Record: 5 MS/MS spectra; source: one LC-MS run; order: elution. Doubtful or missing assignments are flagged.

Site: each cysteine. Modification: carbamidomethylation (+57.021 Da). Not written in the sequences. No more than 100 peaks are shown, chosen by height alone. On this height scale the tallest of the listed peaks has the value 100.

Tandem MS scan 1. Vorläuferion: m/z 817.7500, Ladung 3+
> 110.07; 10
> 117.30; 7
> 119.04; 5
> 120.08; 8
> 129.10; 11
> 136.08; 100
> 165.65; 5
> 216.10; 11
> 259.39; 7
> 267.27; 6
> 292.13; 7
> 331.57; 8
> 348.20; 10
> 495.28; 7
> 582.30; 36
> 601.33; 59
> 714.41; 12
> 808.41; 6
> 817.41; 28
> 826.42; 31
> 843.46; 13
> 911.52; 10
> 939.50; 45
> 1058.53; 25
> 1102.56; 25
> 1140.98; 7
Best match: [+26.0157]-LAHFSPFLYYQSQELPNGSVK - very likely
PTMs: an acetaldehyde adduct on the N-terminus
Calculated mass: 2450.2270 Da
Share of listed intensity explained: 83%
Bonds covered: 10 of 20
Fragment annotation: imm(H) = 110.07, imm(F) = 120.08, y1-H2O = 129.10, imm(Y) = 136.08, internal-QS = 216.10, internal-YQ = 292.13, b3 = 348.20, b4 = 495.28, b5 = 582.30, y6 = 601.33, y7 = 714.41, b7-H2O = 808.41, b7 = 826.42, y8 = 843.46, b8 = 939.50, y10 = 1058.53, b9 = 1102.56

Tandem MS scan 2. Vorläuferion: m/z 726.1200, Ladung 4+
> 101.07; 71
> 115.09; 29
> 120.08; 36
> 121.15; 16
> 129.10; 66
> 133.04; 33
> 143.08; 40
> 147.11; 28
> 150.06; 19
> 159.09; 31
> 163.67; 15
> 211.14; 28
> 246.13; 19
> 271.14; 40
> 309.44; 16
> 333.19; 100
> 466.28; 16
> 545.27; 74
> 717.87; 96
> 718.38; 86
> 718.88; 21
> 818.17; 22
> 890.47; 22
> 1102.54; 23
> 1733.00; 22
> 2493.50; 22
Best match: AAQIGAHTLSGACLDPGAFKELFPDWK at M+1 - toss-up
Fragment annotation: imm(Q) = 101.07, a2 = 115.09, imm(F) = 120.08, y1-H2O = 129.10, imm(C(cam)) = 133.04, b2 = 143.08, y1 = 147.11, imm(W) = 159.09, b3 = 271.14, y2 = 333.19, y4 = 545.27, y12++ = 717.87, y12++ iso1 = 718.38, y12++ iso2 = 718.88

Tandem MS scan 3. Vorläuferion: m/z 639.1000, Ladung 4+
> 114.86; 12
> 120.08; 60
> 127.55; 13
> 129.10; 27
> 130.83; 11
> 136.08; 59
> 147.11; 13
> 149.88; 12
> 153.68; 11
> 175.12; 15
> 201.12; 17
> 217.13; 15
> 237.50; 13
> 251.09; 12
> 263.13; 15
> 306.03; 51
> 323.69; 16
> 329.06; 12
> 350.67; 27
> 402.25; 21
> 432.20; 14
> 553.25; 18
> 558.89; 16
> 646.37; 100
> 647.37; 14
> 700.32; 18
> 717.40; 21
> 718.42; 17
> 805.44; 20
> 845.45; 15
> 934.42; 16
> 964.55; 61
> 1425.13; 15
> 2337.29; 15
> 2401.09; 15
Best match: KVSSFEVFLKEVTGGVQAPFGAVR at M+1 - toss-up
Fragment annotation: imm(F) = 120.08, y1 = 175.12, y6++ = 323.69, y4 = 402.25, y6 = 646.37, y6 iso1 = 647.37, y7 = 717.40, y8 = 845.45

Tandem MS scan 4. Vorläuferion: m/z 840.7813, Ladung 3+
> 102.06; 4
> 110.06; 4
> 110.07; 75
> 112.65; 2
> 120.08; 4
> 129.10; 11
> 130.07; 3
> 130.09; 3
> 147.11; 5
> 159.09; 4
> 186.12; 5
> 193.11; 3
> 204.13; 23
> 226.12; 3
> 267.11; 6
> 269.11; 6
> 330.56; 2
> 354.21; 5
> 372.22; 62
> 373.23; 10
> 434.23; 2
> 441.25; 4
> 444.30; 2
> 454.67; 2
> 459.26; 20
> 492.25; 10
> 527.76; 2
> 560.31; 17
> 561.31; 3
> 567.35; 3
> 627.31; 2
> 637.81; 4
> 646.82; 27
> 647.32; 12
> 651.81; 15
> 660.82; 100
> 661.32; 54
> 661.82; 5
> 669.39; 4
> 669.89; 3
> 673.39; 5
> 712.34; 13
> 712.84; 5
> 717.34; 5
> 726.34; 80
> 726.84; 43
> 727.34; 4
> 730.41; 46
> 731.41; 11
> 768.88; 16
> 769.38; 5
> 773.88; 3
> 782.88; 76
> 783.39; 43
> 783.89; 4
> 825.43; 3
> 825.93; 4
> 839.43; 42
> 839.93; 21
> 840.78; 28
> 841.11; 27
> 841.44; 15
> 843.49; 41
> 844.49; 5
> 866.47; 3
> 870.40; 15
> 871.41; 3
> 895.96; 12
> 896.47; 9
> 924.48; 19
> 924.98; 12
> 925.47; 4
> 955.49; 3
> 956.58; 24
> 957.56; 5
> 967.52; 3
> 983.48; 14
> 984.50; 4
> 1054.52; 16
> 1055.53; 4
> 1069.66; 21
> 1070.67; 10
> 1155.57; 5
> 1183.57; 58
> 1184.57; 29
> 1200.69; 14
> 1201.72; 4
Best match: [+42.0106]-LARDEGWLAEHMLILGITSPAGK - toss-up
Fragment annotation: imm(E) = 102.06, imm(H) = 110.07, y1-H2O = 129.10, y1-NH3 = 130.09, y1 = 147.11, imm(W) = 159.09, y2-H2O = 186.12, y2 = 204.13, internal-PAG = 226.12, internal-EH = 267.11, internal-HM = 269.11, y4-H2O = 354.21, y4 = 372.22, y4 iso1 = 373.23, y5-H2O = 441.25, y5 = 459.26, b8++ = 492.25, b9++ = 527.76, y6 = 560.31, y6 iso1 = 561.31, b5 = 627.31, b11-H2O++ = 651.81, b11++ = 660.82, b11++ iso1 = 661.32, b11++ iso2 = 661.82, y13++ = 669.39, y7 = 673.39, b12-H2O++ = 717.34, b12++ = 726.34, b12++ iso1 = 726.84, b12++ iso2 = 727.34, y8 = 730.41, y8 iso1 = 731.41, b13-H2O++ = 773.88, b13++ = 782.88, b13++ iso1 = 783.39, b13++ iso2 = 783.89, p+++ = 840.78, y9 = 843.49, y9 iso1 = 844.49, b7 = 870.40, b7 iso1 = 871.41, b15++ = 895.96, b15++ iso1 = 896.47, b16++ = 924.48, b16++ iso1 = 924.98, b16++ iso2 = 925.47, y10 = 956.58, b8 = 983.48, b9 = 1054.52, b9 iso1 = 1055.53, y11 = 1069.66, y11 iso1 = 1070.67, a10 = 1155.57, b10 = 1183.57, b10 iso1 = 1184.57, y12 = 1200.69

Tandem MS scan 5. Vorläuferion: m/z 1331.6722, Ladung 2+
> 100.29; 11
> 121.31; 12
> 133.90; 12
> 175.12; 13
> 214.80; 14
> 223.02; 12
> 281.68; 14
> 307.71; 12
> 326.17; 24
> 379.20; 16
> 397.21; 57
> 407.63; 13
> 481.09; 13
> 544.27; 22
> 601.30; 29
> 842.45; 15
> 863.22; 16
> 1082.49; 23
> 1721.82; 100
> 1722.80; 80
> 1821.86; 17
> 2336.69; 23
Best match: [+26.0157]-ELGAFGLQVPSELGGVGLCNTQYAR - toss-up
Fragment annotation: y1 = 175.12, b3 = 326.17, b4-H2O = 379.20, b4 = 397.21, b5 = 544.27, b6 = 601.30, b8 = 842.45, y9 = 1082.49, y16 = 1721.82

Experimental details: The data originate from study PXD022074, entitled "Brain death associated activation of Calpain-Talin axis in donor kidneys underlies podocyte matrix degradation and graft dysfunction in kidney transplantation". Sample source (organism): Homo sapiens. Sample details: run type: fraction series; material: kidney cortex biopsy, pooled; fraction: gel slice 11. Proteins were proteolysed with trypsin. Note that the instrument was Q Exactive HF.